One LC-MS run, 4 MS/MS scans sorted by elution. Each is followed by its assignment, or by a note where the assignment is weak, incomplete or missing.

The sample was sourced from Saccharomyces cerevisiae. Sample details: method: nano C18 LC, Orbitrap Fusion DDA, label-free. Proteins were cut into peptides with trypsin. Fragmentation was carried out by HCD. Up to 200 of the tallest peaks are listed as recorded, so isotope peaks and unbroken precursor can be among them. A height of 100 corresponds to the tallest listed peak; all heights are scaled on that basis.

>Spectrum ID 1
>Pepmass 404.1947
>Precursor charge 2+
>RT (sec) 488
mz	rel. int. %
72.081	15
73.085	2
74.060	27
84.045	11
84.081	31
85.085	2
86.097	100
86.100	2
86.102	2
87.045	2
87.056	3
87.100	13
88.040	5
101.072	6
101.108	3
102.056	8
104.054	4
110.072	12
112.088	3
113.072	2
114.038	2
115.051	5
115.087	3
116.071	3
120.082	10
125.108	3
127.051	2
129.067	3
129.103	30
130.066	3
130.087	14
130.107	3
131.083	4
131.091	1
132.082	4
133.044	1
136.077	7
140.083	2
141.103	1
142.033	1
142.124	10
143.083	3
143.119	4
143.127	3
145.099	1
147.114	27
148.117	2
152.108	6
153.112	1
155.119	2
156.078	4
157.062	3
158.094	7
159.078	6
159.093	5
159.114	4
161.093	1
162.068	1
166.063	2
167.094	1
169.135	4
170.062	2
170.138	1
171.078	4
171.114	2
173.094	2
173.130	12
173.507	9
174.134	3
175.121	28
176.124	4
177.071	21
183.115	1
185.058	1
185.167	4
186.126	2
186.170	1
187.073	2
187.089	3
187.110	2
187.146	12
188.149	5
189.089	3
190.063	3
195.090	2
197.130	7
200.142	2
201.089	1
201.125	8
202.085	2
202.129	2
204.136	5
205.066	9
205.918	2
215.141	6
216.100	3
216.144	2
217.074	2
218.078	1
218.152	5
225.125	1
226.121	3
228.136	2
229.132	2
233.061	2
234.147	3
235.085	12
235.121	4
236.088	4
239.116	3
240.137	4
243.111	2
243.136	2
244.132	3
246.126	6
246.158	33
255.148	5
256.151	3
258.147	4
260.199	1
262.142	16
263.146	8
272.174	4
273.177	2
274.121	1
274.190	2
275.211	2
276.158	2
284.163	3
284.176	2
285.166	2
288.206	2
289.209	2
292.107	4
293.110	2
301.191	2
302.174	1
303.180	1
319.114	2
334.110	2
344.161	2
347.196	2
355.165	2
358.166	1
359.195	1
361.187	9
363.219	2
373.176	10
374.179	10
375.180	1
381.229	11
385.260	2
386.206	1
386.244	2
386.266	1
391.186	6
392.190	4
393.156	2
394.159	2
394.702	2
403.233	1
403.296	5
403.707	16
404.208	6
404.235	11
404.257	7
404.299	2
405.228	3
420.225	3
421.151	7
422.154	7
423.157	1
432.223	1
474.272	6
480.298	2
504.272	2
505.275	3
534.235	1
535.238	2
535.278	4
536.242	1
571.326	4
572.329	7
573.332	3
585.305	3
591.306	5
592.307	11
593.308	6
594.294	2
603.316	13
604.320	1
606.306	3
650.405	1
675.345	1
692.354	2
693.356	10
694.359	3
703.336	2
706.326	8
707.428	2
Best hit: TSIDEDK [almost certain]
Bonds covered: 6 of 6
Source protein: Ectonucleotide pyrophosphatase/phosphodiesterase 1 (NPP1, P25353)
Measured neutral mass: 806.375 Da
Explained peaks: 147.11 [y1] | 262.14 [y2] | 391.19 [y3] | 706.33 [y6] | 189.09 [b2] | 302.17 [b3] | 129.10 [y1-H2O] | 130.09 [y1-NH3] | 244.13 [y2-H2O] | 373.18 [y3-H2O] | 171.08 [b2-H2O] | 284.16 [b3-H2O] | 74.06 [a1] | 161.09 [a2] | 358.17 [int IDE] | 84.05 [imm. E-H2O] | 84.08 [imm. K-NH3] | 86.10 [imm. L/I] | 88.04 [imm. D] | 101.11 [imm. K] | 102.06 [imm. E] | 85.09 [imm. K-NH3 M+1] | 130.11 [y1-H2O M+1] | 131.09 [y1-NH3 M+1] | 148.12 [y1 M+1]

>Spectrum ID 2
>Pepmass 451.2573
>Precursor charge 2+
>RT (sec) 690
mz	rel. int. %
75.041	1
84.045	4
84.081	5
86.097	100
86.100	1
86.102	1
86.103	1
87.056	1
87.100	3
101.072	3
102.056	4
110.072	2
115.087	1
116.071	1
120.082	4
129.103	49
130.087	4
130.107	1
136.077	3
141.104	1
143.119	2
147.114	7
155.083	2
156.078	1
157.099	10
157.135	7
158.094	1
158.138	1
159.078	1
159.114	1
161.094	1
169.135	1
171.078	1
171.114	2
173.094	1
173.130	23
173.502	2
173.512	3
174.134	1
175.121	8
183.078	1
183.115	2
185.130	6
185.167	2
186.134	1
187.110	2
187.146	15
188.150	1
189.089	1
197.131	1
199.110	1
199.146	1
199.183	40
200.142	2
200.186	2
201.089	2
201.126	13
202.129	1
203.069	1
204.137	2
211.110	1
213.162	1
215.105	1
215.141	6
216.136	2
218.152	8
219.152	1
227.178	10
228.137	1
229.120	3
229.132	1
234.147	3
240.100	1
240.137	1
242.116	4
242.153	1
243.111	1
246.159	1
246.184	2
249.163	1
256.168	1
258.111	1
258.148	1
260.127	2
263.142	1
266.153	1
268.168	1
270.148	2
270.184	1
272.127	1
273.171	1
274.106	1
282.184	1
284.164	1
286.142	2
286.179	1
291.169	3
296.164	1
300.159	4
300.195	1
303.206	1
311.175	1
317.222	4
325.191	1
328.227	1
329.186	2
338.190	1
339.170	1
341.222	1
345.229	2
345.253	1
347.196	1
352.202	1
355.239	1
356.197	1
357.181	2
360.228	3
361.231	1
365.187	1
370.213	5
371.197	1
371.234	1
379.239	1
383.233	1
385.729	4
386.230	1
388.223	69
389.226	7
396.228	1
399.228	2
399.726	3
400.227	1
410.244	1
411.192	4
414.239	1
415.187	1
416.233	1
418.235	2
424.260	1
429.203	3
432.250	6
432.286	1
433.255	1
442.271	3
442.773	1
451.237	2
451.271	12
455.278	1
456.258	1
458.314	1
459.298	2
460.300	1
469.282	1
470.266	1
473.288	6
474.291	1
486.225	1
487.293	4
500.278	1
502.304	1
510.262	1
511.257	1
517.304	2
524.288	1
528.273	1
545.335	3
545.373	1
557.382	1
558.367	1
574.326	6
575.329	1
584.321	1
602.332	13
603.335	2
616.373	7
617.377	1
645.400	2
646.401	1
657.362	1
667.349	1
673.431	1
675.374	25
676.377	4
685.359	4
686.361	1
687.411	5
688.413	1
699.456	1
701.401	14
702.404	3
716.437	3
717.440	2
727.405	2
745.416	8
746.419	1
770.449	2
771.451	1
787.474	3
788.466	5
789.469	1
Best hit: GVEAIDVAK [almost certain]
Bonds covered: 7 of 8
Source protein: Glycine dehydrogenase (decarboxylating), mitochondrial (GCV2, P49095)
Measured neutral mass: 900.500 Da
Explained peaks: 147.11 [y1] | 218.15 [y2] | 317.22 [y3] | 432.25 [y4] | 545.34 [y5] | 273.17 [y5²⁺] | 616.37 [y6] | 745.42 [y7] | 157.10 [b2] | 286.14 [b3] | 357.18 [b4] | 470.27 [b5] | 130.09 [y1-NH3] | 200.14 [y2-H2O] | 201.13 [y2-NH3] | 300.20 [y3-NH3] | 414.24 [y4-H2O] | 727.41 [y7-H2O] | 339.17 [b4-H2O] | 129.10 [a2] | 258.15 [a3] | 329.19 [a4] | 442.27 [a5] | 300.16 [int VEA] | 399.23 [int AIDV] | 429.20 [int EAID] | 84.05 [imm. E-H2O] | 84.08 [imm. K-NH3] | 86.10 [imm. L/I] | 102.06 [imm. E] | 130.11 [a2 M+1] | 202.13 [y2-NH3 M+1] | 433.26 [y4 M+1] | 617.38 [y6 M+1] | 746.42 [y7 M+1]
Another precursor seems to contribute: SDAAVIAVR [z=2] - 175.12 [y1] | 203.07 [b2] | 274.11 [b3] | 345.23 [y3] | 458.31 [y4] | 557.38 [y5] | 699.46 [y7]

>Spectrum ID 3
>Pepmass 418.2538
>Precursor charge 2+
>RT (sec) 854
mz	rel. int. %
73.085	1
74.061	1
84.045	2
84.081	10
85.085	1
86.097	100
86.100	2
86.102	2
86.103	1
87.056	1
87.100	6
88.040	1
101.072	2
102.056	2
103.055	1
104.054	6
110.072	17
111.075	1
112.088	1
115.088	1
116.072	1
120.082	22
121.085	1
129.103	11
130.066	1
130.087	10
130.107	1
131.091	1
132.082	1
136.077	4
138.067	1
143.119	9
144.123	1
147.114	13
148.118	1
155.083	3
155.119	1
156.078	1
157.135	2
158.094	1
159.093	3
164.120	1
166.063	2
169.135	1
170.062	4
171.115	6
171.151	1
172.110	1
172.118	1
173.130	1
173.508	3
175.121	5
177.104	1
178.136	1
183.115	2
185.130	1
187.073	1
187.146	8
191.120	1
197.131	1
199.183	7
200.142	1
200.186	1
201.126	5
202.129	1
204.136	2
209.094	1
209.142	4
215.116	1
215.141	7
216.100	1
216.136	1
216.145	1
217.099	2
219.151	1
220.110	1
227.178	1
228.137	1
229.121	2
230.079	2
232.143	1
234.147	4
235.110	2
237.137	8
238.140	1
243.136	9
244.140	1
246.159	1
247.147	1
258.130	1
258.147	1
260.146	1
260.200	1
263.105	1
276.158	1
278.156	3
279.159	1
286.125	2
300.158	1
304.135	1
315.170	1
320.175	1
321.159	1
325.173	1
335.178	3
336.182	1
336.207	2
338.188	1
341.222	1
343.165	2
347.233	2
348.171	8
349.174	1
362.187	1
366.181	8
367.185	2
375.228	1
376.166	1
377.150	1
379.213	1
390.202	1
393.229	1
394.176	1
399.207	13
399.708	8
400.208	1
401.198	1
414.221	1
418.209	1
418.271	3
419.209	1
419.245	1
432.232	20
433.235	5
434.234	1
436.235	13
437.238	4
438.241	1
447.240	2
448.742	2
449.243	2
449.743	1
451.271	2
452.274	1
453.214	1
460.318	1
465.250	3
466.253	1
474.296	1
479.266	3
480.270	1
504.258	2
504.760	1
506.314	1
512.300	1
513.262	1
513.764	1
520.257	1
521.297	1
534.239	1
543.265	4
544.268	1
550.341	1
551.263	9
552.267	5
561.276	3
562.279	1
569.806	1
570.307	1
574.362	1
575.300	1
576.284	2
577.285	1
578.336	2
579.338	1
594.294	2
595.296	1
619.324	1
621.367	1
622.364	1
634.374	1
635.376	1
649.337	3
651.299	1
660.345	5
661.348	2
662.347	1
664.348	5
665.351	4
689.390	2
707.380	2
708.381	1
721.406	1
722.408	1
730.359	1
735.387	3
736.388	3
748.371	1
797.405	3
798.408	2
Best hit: TIFVVEK [about even]
Measured neutral mass: 834.493 Da
Explained peaks: 147.11 [y1] | 276.16 [y2] | 375.23 [y3] | 474.30 [y4] | 621.37 [y5] | 215.14 [b2] | 689.39 [b6] | 129.10 [y1-H2O] | 130.09 [y1-NH3] | 258.15 [y2-H2O] | 197.13 [b2-H2O] | 74.06 [a1] | 187.15 [a2] | 84.05 [imm. E-H2O] | 84.08 [imm. K-NH3] | 86.10 [imm. L/I] | 102.06 [imm. E] | 120.08 [imm. F] | 85.09 [imm. K-NH3 M+1] | 121.09 [imm. F M+1] | 130.11 [y1-H2O M+1] | 131.09 [y1-NH3 M+1] | 148.12 [y1 M+1] | 216.15 [b2 M+1]

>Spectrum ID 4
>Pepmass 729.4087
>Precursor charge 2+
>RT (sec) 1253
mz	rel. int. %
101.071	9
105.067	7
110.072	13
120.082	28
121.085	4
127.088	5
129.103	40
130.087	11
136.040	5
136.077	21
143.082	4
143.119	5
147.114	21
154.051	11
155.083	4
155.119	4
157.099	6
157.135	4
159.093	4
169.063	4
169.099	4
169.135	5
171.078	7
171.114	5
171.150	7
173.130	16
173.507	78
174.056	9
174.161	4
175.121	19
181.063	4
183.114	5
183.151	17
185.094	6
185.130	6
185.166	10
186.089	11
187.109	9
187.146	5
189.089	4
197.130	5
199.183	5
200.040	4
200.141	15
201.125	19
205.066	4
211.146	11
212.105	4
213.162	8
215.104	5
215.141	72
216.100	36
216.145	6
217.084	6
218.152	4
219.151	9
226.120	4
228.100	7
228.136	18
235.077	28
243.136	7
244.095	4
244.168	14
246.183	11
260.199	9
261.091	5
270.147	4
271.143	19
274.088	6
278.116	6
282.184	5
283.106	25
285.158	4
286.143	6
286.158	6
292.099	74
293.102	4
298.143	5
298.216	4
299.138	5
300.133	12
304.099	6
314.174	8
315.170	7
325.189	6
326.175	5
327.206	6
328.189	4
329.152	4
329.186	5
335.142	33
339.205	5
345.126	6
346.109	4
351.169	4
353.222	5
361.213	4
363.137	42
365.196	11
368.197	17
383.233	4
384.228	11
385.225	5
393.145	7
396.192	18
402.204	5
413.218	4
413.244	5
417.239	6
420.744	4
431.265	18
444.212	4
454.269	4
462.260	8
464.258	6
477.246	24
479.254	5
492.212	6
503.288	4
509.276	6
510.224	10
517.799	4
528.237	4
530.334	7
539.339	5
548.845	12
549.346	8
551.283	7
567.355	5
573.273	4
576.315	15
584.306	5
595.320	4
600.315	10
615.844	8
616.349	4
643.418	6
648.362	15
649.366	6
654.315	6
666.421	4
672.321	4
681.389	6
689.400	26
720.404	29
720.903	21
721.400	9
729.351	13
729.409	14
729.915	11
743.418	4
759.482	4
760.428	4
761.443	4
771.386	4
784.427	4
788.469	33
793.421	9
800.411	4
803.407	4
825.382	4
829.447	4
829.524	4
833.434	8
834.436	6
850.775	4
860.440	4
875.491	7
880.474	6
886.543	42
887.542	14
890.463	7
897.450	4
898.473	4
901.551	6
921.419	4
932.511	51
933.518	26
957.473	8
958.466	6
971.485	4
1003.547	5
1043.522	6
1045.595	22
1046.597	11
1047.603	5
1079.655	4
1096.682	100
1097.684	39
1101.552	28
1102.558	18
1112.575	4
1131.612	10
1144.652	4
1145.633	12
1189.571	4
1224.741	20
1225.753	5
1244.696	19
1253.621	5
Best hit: QGNLLGNISVTDVK [more likely than not]; alternatively QGNLIGNISVTDVK [less likely]
Measured neutral mass: 1456.803 Da
Explained peaks under the best match: 147.11 [y1] | 246.18 [y2] | 361.21 [y3] | 462.26 [y4] | 648.36 [y6] | 761.44 [y7] | 875.49 [y8] | 932.51 [y9] | 1045.60 [y10] | 186.09 [b2] | 300.13 [b3] | 413.22 [b4] | 129.10 [y1-H2O] | 130.09 [y1-NH3] | 169.06 [b2-NH3] | 283.11 [b3-NH3] | 396.19 [b4-NH3] | 509.28 [b5-NH3] | 793.42 [b8-NH3] | 101.07 [a1] | 385.23 [a4] | 720.40 [precursor-H2O²⁺] | 729.41 [precursor²⁺] | 649.37 [y6 M+1] | 720.90 [precursor-H2O²⁺ M+1] | 721.40 [precursor-H2O²⁺ M+2] | 729.92 [precursor²⁺ M+1] | 933.52 [y9 M+1] | 1046.60 [y10 M+1] | 1047.60 [y10 M+2]